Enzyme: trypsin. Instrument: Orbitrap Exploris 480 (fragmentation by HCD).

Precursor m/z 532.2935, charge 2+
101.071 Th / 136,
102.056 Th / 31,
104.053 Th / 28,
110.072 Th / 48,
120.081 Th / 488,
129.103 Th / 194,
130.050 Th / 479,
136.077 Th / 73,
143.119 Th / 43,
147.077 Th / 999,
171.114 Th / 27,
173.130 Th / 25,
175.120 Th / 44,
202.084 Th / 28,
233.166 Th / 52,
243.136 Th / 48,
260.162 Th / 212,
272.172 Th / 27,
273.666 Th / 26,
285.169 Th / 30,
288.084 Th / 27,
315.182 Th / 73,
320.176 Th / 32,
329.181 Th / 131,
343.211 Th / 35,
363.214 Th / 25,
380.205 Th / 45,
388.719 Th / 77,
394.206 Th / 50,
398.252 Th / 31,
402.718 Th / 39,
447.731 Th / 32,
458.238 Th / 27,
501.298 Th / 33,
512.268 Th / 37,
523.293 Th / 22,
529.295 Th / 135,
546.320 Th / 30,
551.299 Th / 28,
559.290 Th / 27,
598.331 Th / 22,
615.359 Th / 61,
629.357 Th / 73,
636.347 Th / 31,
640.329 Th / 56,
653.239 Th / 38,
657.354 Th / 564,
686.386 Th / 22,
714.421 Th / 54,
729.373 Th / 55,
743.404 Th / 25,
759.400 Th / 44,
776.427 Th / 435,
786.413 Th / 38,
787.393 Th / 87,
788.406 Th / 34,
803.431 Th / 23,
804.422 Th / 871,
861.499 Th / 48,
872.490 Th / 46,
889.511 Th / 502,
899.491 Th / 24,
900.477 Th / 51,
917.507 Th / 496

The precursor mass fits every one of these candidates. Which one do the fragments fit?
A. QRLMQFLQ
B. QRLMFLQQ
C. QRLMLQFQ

A = QRLMQFLQ. How many b and y ions match? 10 for A, 5 for B and 5 for C.

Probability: 0.99
Assigned peaks: 101.071 a1, 104.053 immonium M, 120.081 immonium F, 130.050 y1-17, 147.077 y1, 243.136 y2-17, 260.162 y2, 285.169 b2, 320.176 b5-18^2, 329.181 b5^2, 394.206 b6-17^2, 398.252 b3, 402.718 b6^2, 501.298 a4, 512.268 b4-17, 523.293 prec-18^2, 529.295 b4, 629.357 a5, 640.329 b5-17, 657.354 b5, 776.427 a6, 786.413 b6-18, 787.393 b6-17, 804.422 b6, 889.511 a7, 899.491 b7-18, 900.477 b7-17, 917.507 b7